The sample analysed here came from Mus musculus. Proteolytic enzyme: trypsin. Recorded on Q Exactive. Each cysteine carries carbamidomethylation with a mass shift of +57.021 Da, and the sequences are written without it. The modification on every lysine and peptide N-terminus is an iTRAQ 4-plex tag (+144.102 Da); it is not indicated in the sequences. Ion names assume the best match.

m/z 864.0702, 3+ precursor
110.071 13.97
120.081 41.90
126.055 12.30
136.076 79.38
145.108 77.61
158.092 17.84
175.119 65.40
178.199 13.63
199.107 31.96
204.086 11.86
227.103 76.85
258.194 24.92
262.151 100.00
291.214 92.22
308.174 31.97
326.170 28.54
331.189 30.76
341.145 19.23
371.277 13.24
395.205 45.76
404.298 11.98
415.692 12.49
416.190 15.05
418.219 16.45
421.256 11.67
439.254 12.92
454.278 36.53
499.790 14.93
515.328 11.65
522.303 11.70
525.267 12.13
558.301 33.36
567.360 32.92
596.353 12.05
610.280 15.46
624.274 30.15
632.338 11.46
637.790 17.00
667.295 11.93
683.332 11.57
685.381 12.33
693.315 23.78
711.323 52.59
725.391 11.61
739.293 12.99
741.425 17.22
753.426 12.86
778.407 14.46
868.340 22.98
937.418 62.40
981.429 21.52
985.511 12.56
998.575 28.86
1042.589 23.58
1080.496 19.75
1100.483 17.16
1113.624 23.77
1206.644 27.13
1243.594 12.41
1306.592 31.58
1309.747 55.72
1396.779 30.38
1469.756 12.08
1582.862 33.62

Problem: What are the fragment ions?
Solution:
175.119: y1 +R
395.205: y3 +YG
624.274: y5 +ND
739.293: y6 +D
868.340: y7 +E
981.429: y8 +L
1080.496: y9 +V
1306.592: y11 +PE
610.280: b4
711.323: b5 +T
937.418: b7 +PE
1100.483: b8 +Y
158.092: y1-NH3
693.315: b5-H2O
525.267: a3
683.332: a5
326.170: internal-PEV
439.254: internal-PEVL
120.081: Imm-F
136.076: Imm-Y
145.108: cleaved tag

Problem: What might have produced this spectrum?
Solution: {"TFCGTPEYLAPEVLEDNDYGR": 0.99}

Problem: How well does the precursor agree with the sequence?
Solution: Referenced to the computed m/z of 864.0678, the error is +2.8 ppm.

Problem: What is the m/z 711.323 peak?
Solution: What appears at m/z 711.323 is b5, namely the first 5 residues (TFCGT), charge 1+.

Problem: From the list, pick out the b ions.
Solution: b4, b5, b7 and b8.